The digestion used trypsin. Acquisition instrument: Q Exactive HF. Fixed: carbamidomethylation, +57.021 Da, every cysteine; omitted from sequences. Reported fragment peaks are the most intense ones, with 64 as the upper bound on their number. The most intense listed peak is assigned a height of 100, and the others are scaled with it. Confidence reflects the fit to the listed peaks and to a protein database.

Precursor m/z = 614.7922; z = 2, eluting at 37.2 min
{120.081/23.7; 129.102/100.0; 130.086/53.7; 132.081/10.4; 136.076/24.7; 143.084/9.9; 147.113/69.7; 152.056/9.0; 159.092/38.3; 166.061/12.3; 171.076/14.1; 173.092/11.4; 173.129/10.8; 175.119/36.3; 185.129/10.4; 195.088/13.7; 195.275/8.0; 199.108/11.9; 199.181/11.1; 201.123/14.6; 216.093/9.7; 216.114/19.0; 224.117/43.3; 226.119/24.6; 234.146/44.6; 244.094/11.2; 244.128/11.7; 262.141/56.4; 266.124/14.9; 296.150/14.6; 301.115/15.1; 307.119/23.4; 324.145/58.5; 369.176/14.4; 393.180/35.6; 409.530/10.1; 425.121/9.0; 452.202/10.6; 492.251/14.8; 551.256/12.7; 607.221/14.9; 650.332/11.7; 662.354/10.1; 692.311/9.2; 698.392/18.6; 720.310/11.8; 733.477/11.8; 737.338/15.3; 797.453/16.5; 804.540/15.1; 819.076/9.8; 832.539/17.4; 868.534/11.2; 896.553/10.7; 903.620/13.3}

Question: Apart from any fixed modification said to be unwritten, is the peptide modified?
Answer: No modifications to list.

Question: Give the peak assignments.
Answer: 129.102 is y(1)-18, 130.086 is y(1)-17, 147.113 is y(1), 159.092 is immonium W, 244.128 is y(2)-18, 262.141 is y(2), 296.150 is a(2), 301.115 is internal QDG, 324.145 is b(2), 369.176 is b(6)^2, 393.180 is y(3), 452.202 is b(3), 492.251 is y(4), 607.221 is b(5)-17, 662.354 is y(6), 720.310 is b(6)-17, 737.338 is b(6)

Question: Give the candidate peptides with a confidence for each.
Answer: WHQDGLVMDK
Match probability: 0.99
Other possibilities: none close

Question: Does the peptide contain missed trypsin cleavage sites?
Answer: Missed sites: 0.

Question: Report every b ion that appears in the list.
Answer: b2, b3 and b6.

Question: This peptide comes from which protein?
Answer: Aminopeptidase N (pepN, B4EVC1, Proteus mirabilis), residues 739 to 748.

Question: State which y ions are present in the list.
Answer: y1, y2, y3, y4 and y6.